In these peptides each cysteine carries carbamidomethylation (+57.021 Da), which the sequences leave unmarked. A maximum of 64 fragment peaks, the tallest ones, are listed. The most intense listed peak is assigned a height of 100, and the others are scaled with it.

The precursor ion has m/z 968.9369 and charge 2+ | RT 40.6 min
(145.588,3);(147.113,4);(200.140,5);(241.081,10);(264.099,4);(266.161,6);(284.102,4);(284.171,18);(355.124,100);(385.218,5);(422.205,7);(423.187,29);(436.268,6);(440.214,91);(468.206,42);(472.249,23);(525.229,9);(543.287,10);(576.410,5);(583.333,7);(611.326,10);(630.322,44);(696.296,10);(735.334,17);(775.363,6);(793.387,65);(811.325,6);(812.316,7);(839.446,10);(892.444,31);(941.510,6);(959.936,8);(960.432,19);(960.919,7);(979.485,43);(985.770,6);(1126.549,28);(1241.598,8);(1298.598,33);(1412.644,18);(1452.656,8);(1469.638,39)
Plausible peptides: {"(pyro)-QENIGNGDFSVYSASTHK": "99%"}
Mods: cyclisation to pyroglutamate on the N-terminus
Explained intensity: 80%
Backbone bonds with an ion: 16 of 17
Residues the ladder does not order: Q1-E2
Identified fragments:
y1	147.113
b2	241.081
y2-H2O	266.161
y2	284.171
b3	355.124
y3	385.218
a4	440.214
b4	468.206
y4	472.249
b5	525.229
y5	543.287
y6	630.322
b7	696.296
y14++	735.334
y7-H2O	775.363
y7	793.387
b8	811.325
y8	892.444
prec-H2O++	959.936
prec-NH3++	960.432
y9	979.485
y10	1126.549
y12	1298.598
y13	1412.644
y14-NH3	1452.656

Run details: Species: Homo sapiens. The experiment used HCD for fragmentation.